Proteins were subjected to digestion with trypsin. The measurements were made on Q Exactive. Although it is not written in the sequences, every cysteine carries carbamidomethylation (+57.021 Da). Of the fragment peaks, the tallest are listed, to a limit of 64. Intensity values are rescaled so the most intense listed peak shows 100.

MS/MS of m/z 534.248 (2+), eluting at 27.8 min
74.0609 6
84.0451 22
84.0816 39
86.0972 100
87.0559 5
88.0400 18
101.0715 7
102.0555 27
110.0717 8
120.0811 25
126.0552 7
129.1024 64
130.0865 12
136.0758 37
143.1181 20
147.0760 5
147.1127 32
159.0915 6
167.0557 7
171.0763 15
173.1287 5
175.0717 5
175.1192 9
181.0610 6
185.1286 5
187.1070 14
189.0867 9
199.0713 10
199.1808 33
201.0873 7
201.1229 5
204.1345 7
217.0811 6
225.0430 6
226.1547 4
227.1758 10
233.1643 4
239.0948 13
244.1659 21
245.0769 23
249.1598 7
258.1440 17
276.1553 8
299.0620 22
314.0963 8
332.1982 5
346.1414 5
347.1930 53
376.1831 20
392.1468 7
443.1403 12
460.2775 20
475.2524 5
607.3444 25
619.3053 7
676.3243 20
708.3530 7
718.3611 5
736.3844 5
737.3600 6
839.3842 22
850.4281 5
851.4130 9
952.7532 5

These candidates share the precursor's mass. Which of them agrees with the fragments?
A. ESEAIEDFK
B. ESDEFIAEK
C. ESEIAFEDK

Candidate B: ESDEFIAEK. Matched ions (b and y): 3 for A, 8 for B and 3 for C.

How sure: 99%
Identified fragments: 84.0451 immonium E-H2O; 84.0816 immonium K-NH3; 86.0972 immonium L/I; 88.0400 immonium D; 102.0555 a1; 120.0811 immonium F; 129.1024 y1-H2O; 130.0865 y1-NH3; 147.1127 y1; 189.0867 a2; 199.0713 b2-H2O; 217.0811 b2; 258.1440 y2-H2O; 276.1553 y2; 314.0963 b3-H2O; 332.1982 FIA internal; 347.1930 y3; 392.1468 DEF internal; 443.1403 b4-H2O; 460.2775 y4; 607.3444 y5; 736.3844 y6; 851.4130 y7